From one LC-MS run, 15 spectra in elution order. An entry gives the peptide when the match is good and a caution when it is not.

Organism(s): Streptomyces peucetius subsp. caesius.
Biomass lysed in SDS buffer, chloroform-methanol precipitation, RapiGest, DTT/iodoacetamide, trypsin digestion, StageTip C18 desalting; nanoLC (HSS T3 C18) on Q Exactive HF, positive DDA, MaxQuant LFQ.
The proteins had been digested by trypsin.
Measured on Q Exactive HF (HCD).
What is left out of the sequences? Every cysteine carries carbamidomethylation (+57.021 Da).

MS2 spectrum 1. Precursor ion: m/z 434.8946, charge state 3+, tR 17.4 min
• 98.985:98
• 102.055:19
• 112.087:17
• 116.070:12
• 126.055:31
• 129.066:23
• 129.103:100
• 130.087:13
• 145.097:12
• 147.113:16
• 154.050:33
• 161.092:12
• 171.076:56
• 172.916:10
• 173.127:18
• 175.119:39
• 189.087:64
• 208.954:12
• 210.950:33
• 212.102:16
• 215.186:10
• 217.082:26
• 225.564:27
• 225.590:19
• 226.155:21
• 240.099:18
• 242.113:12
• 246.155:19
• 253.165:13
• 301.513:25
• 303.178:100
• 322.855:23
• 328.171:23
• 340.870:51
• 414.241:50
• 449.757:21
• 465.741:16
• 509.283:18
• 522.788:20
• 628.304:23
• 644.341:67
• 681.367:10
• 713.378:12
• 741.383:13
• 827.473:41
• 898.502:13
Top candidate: SESTAPIKEGQR 0.70
Interpreted peaks:
102.055	immonium E
112.087	immonium R-NH3
175.119	y1
189.087	a2
217.082	b2
303.178	y2
414.241	y7^2
449.757	y8^2
827.473	y7
898.502	y8

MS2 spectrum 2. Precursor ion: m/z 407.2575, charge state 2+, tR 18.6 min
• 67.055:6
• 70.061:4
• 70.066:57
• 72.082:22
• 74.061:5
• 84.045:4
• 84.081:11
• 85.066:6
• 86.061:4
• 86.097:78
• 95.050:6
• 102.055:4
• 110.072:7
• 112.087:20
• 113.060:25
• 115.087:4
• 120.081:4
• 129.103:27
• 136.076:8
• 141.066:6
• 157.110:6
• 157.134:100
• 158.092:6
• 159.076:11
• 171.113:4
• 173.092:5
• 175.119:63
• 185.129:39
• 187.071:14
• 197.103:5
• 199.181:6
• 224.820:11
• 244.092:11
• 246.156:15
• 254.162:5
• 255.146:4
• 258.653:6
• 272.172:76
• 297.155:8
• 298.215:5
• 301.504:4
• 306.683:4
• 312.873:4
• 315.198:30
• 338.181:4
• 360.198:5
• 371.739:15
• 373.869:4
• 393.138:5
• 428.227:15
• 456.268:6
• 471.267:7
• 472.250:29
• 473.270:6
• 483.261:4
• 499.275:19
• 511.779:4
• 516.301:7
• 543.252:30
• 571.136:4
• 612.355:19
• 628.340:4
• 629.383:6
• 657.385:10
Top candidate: AILANRR 0.30
Interpreted peaks:
86.097	immonium L/I
112.087	immonium R-NH3
157.110	y1-H2O
157.134	a2
158.092	y1-NH3
175.119	y1
185.129	b2
258.653	y4^2
298.215	b3
306.683	y5-NH3^2
315.198	y5^2
371.739	y6^2
499.275	y4-NH3
516.301	y4
612.355	y5-NH3
629.383	y5

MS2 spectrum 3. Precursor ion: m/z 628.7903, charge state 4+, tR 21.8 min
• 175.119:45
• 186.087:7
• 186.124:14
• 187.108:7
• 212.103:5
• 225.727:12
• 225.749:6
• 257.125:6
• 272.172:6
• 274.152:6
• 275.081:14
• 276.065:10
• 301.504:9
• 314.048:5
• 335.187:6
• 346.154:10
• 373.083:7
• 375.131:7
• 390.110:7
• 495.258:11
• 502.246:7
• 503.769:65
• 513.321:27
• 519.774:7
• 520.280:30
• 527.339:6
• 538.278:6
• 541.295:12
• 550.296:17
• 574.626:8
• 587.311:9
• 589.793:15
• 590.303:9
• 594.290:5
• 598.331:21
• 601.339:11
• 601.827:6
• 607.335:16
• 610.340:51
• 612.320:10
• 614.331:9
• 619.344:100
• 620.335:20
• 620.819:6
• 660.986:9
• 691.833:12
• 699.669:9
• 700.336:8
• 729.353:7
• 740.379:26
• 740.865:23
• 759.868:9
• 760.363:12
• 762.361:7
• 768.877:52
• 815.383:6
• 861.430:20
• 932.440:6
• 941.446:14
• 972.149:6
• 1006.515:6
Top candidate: no confident match

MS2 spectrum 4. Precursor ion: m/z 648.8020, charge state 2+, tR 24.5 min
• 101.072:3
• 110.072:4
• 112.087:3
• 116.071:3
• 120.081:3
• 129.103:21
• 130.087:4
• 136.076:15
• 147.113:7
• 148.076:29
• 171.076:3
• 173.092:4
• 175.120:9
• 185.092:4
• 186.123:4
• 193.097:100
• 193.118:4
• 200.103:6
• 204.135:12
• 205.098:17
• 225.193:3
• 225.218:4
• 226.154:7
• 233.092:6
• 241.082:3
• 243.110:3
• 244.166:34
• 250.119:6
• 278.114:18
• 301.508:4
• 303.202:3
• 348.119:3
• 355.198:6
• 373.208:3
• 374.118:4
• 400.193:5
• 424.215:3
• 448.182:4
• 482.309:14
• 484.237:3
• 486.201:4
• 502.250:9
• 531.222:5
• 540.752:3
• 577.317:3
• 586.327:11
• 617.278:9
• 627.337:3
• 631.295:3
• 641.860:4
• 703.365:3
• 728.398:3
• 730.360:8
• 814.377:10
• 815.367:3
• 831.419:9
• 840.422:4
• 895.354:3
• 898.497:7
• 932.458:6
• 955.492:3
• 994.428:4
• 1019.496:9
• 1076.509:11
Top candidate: no peptide assigned

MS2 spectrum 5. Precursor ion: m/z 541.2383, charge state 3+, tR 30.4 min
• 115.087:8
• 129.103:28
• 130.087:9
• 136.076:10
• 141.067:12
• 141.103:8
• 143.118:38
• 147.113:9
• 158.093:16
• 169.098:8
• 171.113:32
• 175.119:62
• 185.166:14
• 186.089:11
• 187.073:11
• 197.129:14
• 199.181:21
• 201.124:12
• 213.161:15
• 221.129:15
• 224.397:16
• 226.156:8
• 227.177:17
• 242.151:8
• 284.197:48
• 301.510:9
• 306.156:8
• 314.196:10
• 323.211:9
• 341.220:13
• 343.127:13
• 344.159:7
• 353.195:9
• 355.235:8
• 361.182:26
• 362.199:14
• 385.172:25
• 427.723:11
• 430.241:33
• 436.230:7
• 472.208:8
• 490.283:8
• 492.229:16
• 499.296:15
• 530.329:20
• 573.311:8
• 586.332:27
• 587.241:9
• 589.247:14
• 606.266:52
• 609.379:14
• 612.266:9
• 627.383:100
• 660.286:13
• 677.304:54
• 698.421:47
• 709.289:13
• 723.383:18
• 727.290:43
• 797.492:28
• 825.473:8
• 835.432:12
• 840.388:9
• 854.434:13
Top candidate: no peptide assigned
Some peaks fit a peptide that may have been co-isolated: GLIVAPPKTGK/2 at m/z 540.84, with y1 147.113, b2 171.113, b3 284.197, y5 530.329, y6 627.383, y7 698.421, y8 797.492

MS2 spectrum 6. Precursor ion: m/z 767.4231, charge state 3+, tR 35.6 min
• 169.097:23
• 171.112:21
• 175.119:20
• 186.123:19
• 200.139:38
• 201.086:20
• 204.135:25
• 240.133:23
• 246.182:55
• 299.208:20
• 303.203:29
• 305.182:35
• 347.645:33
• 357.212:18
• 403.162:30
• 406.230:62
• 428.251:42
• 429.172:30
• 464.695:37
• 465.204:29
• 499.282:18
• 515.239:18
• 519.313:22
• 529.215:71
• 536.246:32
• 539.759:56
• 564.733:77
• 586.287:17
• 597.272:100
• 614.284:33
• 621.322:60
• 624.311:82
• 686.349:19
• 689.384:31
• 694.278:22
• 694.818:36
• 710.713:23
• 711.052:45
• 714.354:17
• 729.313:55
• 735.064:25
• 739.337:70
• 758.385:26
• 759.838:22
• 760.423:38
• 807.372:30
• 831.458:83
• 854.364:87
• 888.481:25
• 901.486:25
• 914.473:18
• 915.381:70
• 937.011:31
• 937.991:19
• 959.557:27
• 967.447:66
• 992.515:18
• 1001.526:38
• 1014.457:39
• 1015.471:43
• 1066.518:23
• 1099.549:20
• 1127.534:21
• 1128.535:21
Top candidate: no reliable match

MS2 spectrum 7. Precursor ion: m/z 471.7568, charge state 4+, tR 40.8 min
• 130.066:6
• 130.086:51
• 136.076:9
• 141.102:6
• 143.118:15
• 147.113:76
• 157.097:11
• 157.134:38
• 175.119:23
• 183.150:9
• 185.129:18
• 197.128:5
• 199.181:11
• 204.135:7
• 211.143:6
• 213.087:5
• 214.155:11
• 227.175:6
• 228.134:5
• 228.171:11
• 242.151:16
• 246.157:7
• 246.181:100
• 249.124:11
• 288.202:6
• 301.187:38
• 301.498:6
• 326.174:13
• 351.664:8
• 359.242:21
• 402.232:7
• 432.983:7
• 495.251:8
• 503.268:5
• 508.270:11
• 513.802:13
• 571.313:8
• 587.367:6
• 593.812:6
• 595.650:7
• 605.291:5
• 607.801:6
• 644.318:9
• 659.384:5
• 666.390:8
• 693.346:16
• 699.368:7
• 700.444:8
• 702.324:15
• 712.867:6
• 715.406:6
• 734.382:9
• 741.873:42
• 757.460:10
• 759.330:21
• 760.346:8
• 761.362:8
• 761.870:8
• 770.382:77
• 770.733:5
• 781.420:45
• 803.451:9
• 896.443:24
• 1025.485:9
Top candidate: no reliable match

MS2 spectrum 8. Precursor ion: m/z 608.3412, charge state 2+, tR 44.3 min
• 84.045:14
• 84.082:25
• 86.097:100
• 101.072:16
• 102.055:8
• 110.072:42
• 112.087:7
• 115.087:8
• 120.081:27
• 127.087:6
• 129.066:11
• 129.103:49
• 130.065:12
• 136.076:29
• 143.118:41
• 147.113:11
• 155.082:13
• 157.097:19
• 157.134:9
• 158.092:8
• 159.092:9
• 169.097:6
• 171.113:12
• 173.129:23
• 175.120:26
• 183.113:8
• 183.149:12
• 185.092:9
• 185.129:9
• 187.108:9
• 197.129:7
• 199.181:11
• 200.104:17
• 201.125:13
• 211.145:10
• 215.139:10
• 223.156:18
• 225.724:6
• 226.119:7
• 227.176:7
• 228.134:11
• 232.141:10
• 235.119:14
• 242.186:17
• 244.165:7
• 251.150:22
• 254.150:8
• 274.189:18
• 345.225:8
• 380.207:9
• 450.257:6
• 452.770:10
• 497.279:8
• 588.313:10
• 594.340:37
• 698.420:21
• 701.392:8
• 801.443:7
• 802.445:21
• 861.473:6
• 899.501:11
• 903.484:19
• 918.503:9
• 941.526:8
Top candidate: AGALTTIQDLGR 0.99
Modified residues: none | Elemental formula: C51H90N16O18 | Mass error: +4.9 ppm | Share of listed intensity explained: 29% | Residues whose order the peaks leave open: A1-G2, Q8-D9
Interpreted peaks:
84.045	immonium Q-NH3
86.097	immonium L/I
101.072	a2
112.087	immonium R-NH3
129.066	b2
158.092	y1-NH3
175.120	y1
200.104	b3
232.141	y2
345.225	y3
497.279	b6-H2O
588.313	y5
701.392	y6
802.445	y7
903.484	y8

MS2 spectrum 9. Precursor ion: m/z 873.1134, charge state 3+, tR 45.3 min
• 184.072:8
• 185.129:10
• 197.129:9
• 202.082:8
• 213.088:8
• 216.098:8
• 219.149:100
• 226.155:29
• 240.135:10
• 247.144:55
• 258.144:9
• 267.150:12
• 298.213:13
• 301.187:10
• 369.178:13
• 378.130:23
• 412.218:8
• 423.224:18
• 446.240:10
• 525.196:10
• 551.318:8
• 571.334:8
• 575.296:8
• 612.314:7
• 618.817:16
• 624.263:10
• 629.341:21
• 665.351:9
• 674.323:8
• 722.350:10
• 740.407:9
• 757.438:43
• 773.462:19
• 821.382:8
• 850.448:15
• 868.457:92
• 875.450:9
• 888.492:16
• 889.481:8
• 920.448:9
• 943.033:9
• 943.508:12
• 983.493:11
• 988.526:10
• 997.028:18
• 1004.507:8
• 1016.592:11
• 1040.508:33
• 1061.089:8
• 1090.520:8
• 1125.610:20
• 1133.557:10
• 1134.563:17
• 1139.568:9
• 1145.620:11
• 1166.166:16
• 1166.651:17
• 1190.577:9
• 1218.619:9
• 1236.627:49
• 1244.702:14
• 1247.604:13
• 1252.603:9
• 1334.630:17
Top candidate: unknown
Some peaks fit a peptide that may have been co-isolated: AIILSGGPSSVYAEGAPR/2 at m/z 872.97, with b2 185.129, b3 298.213, y11 1133.557, b12 1145.620, y12 1190.577, y13 1247.604, y14 1334.630

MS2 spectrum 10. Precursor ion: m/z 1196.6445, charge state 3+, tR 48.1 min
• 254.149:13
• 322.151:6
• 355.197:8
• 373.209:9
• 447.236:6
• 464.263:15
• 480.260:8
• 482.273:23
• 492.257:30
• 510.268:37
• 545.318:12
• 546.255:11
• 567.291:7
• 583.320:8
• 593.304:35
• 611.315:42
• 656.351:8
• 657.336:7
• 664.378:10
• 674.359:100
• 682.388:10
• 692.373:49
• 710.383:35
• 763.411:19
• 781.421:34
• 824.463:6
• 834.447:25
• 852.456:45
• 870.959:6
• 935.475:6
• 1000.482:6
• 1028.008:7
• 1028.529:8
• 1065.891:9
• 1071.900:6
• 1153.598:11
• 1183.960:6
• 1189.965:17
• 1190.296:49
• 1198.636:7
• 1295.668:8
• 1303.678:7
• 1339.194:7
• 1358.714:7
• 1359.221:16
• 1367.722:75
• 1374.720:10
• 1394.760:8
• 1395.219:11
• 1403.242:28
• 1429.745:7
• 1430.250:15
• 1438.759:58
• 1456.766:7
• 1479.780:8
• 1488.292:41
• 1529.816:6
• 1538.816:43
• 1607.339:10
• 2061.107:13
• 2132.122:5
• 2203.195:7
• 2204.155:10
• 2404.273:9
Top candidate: unknown

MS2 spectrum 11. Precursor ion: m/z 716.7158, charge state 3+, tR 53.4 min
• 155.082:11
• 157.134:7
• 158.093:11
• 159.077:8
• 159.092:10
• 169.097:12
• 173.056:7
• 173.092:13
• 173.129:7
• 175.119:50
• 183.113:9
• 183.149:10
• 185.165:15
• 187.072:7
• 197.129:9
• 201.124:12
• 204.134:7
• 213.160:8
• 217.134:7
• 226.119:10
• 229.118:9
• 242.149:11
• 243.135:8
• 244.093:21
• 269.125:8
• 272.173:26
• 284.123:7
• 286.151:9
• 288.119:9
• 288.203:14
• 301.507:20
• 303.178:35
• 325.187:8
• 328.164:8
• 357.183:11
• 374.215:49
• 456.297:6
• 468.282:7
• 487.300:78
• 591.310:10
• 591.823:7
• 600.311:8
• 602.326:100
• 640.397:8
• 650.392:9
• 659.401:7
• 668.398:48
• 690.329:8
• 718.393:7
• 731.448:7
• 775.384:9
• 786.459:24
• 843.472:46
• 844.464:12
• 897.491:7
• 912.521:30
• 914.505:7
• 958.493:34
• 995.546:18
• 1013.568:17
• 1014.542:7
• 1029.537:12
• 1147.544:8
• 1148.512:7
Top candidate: no peptide assigned

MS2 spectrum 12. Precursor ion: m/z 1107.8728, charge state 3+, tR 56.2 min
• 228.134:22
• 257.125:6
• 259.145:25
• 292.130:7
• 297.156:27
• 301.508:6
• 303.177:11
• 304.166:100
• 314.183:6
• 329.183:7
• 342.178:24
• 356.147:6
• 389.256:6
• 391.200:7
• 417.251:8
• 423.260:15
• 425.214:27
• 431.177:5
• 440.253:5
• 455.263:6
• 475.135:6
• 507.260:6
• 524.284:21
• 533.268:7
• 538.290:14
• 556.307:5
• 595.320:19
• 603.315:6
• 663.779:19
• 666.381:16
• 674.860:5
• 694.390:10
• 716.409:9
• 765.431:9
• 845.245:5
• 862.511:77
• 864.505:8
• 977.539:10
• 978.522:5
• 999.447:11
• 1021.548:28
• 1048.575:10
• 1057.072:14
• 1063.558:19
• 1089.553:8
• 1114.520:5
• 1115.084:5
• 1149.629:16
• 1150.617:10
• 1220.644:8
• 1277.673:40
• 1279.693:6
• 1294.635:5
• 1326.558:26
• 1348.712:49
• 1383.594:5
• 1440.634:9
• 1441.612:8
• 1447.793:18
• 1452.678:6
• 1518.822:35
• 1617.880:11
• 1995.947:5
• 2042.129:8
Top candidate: unassigned

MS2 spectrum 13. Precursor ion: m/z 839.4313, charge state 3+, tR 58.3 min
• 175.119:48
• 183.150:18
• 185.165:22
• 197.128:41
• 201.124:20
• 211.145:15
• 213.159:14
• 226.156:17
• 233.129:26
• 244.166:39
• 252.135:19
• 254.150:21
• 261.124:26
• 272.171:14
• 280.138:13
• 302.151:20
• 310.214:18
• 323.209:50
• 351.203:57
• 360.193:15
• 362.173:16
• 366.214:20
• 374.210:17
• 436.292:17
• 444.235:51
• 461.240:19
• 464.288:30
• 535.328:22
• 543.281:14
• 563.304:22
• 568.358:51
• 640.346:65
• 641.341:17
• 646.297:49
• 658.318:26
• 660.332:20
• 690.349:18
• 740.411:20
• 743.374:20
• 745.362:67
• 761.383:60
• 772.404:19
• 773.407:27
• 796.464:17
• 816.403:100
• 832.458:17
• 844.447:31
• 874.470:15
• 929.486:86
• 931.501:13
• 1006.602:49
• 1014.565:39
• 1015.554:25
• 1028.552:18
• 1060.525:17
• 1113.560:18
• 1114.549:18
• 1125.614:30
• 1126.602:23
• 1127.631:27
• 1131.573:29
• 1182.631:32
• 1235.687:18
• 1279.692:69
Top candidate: unidentified

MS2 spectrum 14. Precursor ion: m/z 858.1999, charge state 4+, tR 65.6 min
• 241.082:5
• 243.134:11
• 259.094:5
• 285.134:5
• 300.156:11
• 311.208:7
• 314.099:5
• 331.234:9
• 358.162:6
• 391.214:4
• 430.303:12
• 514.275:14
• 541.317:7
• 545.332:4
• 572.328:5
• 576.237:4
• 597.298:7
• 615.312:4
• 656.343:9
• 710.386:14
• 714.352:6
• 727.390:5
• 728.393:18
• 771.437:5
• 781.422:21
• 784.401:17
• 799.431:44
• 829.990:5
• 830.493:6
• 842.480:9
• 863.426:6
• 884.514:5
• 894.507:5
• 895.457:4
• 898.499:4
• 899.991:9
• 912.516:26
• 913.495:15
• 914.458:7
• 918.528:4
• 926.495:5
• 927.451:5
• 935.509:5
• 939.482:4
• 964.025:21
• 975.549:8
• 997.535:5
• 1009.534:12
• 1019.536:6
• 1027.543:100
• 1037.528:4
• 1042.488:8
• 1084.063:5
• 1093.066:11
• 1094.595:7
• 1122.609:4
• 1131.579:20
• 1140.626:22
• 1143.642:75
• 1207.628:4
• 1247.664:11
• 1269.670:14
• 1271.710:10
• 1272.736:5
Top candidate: unassigned

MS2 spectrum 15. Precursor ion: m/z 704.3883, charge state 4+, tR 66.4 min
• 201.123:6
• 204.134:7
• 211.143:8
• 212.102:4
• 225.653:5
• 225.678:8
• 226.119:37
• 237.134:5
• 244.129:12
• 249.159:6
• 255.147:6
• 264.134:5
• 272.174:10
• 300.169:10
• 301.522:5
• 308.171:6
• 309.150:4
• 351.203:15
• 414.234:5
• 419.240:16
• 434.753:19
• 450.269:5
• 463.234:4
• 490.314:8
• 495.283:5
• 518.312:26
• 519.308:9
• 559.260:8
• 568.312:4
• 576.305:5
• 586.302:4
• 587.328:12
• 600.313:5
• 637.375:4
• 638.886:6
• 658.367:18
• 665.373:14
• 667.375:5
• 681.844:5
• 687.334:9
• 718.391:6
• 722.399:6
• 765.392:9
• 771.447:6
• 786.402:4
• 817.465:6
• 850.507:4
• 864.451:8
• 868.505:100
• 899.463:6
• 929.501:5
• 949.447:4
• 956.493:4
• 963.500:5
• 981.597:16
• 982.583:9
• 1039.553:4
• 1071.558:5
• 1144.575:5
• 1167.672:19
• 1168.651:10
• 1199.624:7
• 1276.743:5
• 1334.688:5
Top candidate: unknown